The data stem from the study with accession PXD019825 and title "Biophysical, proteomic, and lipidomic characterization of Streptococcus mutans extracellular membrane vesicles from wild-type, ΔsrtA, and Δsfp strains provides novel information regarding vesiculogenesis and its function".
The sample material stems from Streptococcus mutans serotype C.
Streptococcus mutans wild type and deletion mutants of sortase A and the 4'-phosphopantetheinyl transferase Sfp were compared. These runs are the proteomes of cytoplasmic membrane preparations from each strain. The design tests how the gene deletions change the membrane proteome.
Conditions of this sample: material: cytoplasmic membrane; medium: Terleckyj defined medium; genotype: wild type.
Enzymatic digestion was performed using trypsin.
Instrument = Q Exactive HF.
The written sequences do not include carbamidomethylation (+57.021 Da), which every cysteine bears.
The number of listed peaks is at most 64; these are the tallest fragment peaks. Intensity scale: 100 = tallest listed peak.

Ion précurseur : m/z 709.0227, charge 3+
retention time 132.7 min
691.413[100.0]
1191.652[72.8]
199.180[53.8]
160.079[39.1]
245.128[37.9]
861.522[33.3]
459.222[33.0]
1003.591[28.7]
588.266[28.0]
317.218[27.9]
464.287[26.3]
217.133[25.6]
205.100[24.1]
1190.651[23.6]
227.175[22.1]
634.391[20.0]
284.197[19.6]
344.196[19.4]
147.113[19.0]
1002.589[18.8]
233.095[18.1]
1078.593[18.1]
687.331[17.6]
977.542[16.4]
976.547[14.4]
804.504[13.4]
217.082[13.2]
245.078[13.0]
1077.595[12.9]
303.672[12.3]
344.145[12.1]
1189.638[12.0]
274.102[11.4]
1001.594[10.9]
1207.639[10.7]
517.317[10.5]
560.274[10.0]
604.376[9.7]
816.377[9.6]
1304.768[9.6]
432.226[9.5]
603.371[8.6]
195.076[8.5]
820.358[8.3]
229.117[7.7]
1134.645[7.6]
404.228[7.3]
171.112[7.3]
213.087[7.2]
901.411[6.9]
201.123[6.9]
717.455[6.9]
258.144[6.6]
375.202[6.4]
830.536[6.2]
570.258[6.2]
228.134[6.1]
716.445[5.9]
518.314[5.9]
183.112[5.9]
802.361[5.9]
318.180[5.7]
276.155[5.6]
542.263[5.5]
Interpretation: MTPFVDEVETDGLGGLFGIK
Confidence: 99%
Other candidates: none found
PTMs: none
Monoisotopic mass: 2124.0449 Da
Error: +0.6 ppm
Intensity explained: 42%
Cleavages seen: 11 of 19
Organism: Streptococcus mutans
Measured neutral mass: 2124.046 Da
Residues the ladder does not order: M1-T2, P3-E7, V8-E9, G15-L16, G18-I19
Fragment assignments:
691.413[100.0] = y7
1191.652[72.8] = unknown
199.180[53.8] = unknown
160.079[39.1] = unknown
245.128[37.9] = unknown
861.522[33.3] = y9
459.222[33.0] = int. PFVD
1003.591[28.7] = unknown
588.266[28.0] = int. PFVDE
317.218[27.9] = y3
464.287[26.3] = y4
217.133[25.6] = unknown
205.100[24.1] = a2
1190.651[23.6] = unknown
227.175[22.1] = unknown
634.391[20.0] = y6
284.197[19.6] = unknown
344.196[19.4] = int. PFV
147.113[19.0] = y1
1002.589[18.8] = unknown
233.095[18.1] = b2
1078.593[18.1] = unknown
687.331[17.6] = int. PFVDEV
977.542[16.4] = unknown
976.547[14.4] = y10
804.504[13.4] = y8
217.082[13.2] = unknown
245.078[13.0] = unknown
1077.595[12.9] = y11
303.672[12.3] = unknown
344.145[12.1] = int. VDE
1189.638[12.0] = unknown
274.102[11.4] = int. TDG
1001.594[10.9] = unknown
1207.639[10.7] = unknown
517.317[10.5] = unknown
560.274[10.0] = unknown
604.376[9.7] = unknown
816.377[9.6] = unknown
1304.768[9.6] = unknown
432.226[9.5] = unknown
603.371[8.6] = unknown
195.076[8.5] = unknown
820.358[8.3] = b7
229.117[7.7] = unknown
1134.645[7.6] = unknown
404.228[7.3] = unknown
171.112[7.3] = unknown
213.087[7.2] = unknown
901.411[6.9] = b8-18
201.123[6.9] = unknown
717.455[6.9] = unknown
258.144[6.6] = unknown
375.202[6.4] = int. GGLF
830.536[6.2] = unknown
570.258[6.2] = unknown
228.134[6.1] = int. GLG
716.445[5.9] = unknown
518.314[5.9] = unknown
183.112[5.9] = unknown
802.361[5.9] = unknown
318.180[5.7] = int. GLF
276.155[5.6] = unknown
542.263[5.5] = unknown